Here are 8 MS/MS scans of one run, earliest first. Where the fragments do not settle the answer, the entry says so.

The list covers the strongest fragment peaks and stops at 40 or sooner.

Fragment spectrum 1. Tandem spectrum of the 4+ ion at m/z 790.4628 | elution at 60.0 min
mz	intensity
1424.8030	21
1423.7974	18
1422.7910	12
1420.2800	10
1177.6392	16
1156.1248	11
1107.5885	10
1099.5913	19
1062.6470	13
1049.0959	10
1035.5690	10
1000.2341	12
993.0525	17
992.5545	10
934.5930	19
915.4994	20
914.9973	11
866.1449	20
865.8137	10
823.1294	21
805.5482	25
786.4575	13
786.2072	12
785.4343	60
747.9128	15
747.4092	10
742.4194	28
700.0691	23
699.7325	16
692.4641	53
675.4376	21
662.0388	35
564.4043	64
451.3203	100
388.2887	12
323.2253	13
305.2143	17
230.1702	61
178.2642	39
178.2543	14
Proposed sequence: (tmtpro)-AQK(tmtpro)D(-h2o)EEK(tmtpro)MEIQEIQLK(tmtpro) (confidence 0.10); or (tmtpro)-AQK(tmtpro)DE(-h2o)EK(tmtpro)MEIQEIQLK(tmtpro) (confidence 0.10); or (tmtpro)-AQK(tmtpro)DEE(-h2o)K(tmtpro)MEIQEIQLK(tmtpro) (confidence 0.10); or (tmtpro)-AQK(tmtpro)DEEK(tmtpro)ME(-h2o)IQEIQLK(tmtpro) (confidence 0.10)
Positional isomers that this scan does not fully resolve.
Peak annotations (top candidate): 451.3203 [y1], 564.4043 [y2], 785.4343 [b12^3], 692.4641 [y3], 662.0388 [b9^3], 742.4194 [b11^3], 805.5482 [y4], 700.0691 [b10^3 isotope], 675.4376 [y3-NH3], 823.1294 [b13^3], 866.1449 [b14^3 isotope], 934.5930 [y5], 305.2143 [whole tag], 993.0525 [b9^2 isotope], 1177.6392 [b12^2], 699.7325 [b10^3], 1062.6470 [y6], 786.4575 [p-NH3^4 isotope], 786.2072 [p-NH3^4], 992.5545 [b9^2], 865.8137 [b14^3], 1049.0959 [b10^2]

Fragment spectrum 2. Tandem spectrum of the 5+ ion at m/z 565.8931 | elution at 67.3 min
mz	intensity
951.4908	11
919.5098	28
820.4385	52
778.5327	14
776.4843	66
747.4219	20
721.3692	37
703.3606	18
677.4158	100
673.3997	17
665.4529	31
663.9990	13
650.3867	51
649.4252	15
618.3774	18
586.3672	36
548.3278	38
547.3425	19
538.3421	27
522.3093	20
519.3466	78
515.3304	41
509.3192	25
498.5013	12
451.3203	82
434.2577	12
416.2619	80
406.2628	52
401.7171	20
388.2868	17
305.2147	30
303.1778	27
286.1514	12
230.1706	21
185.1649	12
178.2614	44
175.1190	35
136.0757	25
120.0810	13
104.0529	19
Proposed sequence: (tmtpro)-TLMLNEDK(tmtpro)PADDYSAVLQR with a calcium ion in place of two protons (+37.947 Da); the site is not settled (confidence 0.90)
Peak annotations: 416.2619 [y3], 519.3466 [b2], 406.2628 [b1], 650.3867 [b3], 515.3304 [y4], 586.3672 [y5], 175.1190 [y1], 305.2147 [whole tag], 303.1778 [y2], 136.0757 [immonium Y], 104.0529 [immonium M], 673.3997 [y6], 286.1514 [y2-NH3], 951.4908 [y8]

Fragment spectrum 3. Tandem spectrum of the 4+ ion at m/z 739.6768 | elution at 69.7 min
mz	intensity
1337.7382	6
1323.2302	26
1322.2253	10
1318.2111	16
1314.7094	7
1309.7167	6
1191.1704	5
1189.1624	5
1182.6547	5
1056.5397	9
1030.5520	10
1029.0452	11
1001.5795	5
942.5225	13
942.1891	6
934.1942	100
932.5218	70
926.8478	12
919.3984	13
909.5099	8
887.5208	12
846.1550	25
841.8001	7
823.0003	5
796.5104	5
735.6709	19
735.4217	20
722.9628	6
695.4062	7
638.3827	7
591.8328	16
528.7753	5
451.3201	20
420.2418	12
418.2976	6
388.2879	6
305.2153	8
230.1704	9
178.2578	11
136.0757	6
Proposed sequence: (tmtpro)-DLQHRLDEAEQLALK(tmtpro)GGK(tmtpro) + a sodium ion in place of a proton (+21.982 Da) (site open) (confidence 0.20); or (tmtpro)-DLQHRLDEAEQIALK(tmtpro)GGK(tmtpro) plus a sodium ion in place of a proton (+21.982 Da), site not determined (confidence 0.20)
The I/L forms fit the peaks equally well.
Peak annotations (top candidate): 846.1550 [y17^3], 735.4217 [p-NH3^4], 451.3201 [y1], 735.6709 [p-NH3^4 isotope], 591.8328 [b7^2], 420.2418 [b1], 887.5208 [y11^2], 305.2153 [whole tag], 1001.5795 [y13^2], 823.0003 [y10^2], 1182.6547 [b7]

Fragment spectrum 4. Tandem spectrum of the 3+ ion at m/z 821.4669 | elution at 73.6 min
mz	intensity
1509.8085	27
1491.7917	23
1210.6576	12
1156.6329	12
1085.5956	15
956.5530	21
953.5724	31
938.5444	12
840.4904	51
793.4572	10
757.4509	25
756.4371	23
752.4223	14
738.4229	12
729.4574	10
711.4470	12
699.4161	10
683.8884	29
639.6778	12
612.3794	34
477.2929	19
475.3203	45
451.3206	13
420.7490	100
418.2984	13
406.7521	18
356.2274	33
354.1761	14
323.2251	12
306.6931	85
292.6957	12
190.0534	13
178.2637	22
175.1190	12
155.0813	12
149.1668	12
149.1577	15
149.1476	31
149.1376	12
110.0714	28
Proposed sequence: (tmtpro)-GIHVEIPGAQAESLGP(ox)LQVAR (confidence 0.70)
Peak annotations: 420.7490 [b5^2], 306.6931 [b3^2], 840.4904 [b5], 475.3203 [b2], 612.3794 [b3], 356.2274 [b4^2], 953.5724 [b6], 110.0714 [immonium H], 1509.8085 [y15], 1491.7917 [y15-H2O], 756.4371 [y7], 956.5530 [y9], 477.2929 [b6^2], 1085.5956 [y10], 354.1761 [internal-PGAQ], 1156.6329 [y11], 155.0813 [internal-PG], 175.1190 [y1], 711.4470 [b4], 938.5444 [y9-H2O], 699.4161 [y6]

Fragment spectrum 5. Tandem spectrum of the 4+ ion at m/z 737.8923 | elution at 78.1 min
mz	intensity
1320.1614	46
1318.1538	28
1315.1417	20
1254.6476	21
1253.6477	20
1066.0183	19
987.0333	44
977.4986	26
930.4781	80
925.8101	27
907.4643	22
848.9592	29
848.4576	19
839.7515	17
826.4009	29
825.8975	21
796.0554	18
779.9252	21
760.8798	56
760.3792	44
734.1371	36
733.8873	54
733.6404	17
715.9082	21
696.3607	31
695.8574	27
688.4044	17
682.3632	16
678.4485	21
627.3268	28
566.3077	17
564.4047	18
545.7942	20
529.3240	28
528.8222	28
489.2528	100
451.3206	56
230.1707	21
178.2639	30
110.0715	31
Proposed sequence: (tmtpro)-TREGNDLYHEMIESGVINLK(tmtpro) and a sodium ion in place of a proton (+21.982 Da), position not fixed by the fragments (confidence 0.90)
Peak annotations: 489.2528 [b6^2], 451.3206 [y1], 760.8798 [b10^2 isotope], 733.8873 [p-NH3^4 isotope], 760.3792 [b10^2], 734.1371 [p-NH3^4 2nd isotope], 696.3607 [y15^3], 110.0715 [immonium H], 848.9592 [y12^2 isotope], 826.4009 [b11^2 isotope], 627.3268 [b8^2], 695.8574 [b9^2], 977.4986 [b6], 779.9252 [y11^2], 825.8975 [b11^2], 678.4485 [y3], 1254.6476 [b8 isotope], 1253.6477 [b8], 545.7942 [b7^2], 848.4576 [y12^2], 564.4047 [y2], 733.6404 [p-NH3^4]

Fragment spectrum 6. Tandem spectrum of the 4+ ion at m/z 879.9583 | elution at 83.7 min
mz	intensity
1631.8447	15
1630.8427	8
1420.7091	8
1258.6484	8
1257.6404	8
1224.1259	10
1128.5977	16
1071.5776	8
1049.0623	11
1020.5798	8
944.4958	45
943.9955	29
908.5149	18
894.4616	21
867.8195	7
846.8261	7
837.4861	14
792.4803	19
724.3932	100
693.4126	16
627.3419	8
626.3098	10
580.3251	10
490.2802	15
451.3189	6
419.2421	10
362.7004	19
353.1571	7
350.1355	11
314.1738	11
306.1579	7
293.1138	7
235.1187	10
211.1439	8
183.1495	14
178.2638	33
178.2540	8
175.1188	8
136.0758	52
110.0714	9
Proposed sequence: no reliable match

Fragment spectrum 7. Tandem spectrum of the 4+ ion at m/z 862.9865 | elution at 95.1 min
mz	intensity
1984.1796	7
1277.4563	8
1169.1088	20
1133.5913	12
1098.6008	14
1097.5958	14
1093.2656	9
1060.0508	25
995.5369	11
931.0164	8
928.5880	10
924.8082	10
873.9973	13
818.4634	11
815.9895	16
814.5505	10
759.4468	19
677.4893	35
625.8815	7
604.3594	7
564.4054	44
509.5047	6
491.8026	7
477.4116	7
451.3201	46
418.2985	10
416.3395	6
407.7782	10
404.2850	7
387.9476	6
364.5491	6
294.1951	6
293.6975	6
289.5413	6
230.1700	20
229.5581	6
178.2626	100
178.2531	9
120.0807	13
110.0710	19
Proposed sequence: (tmtpro)-LADVDK(tmtpro)D(-h2o)GLLDDEEFALANHLIK(tmtpro) (confidence 0.85)
Formula: C137[13C]21H253N31[15N]6O47
Calculated mass: 3447.9071 Da
Peak annotations: 451.3201 [y1], 564.4054 [y2], 677.4893 [y3], 1060.0508 [b14^2], 1169.1088 [b16^2], 759.4468 [b9^2], 110.0710 [immonium H], 815.9895 [b10^2], 120.0807 [immonium F], 1133.5913 [b15^2], 995.5369 [b13^2], 818.4634 [b5], 928.5880 [y5], 814.5505 [y4], 407.7782 [y4^2], 418.2985 [b1], 924.8082 [b20^3], 931.0164 [b12^2], 491.8026 [y6-NH3^2], 604.3594 [b3], 625.8815 [b6^2]

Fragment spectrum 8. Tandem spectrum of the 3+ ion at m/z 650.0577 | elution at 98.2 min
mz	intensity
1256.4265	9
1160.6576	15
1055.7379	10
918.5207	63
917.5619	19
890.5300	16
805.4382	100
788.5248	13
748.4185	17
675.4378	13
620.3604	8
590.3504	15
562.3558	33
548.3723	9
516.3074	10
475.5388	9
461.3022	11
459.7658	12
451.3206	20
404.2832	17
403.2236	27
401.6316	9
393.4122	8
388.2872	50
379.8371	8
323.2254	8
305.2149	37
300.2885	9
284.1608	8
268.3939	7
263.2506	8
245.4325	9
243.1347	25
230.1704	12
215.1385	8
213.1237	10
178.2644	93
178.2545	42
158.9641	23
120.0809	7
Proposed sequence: (tmtpro)-VSEQGLIEILE(-h2o)K(tmtpro) (confidence 0.90)
Formula: C76[13C]14H152N16[15N]4O26
Calculated mass: 1947.1538 Da
Peak annotations: 805.4382 [b5], 918.5207 [b6], 305.2149 [whole tag], 562.3558 [y2], 451.3206 [y1], 917.5619 [y5], 748.4185 [b4], 404.2832 [b1], 890.5300 [a6], 1160.6576 [b8], 675.4378 [y3], 788.5248 [y4], 620.3604 [b3]

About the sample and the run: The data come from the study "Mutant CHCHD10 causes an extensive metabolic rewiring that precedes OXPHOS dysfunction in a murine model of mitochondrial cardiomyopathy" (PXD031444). The sample derives from Mus musculus. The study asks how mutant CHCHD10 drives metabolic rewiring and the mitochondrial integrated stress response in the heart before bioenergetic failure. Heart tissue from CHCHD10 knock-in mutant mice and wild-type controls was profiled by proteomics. The sample: material: heart. Protease for the digest: trypsin. Acquisition details: instrument Orbitrap Fusion Lumos, fragmentation HCD.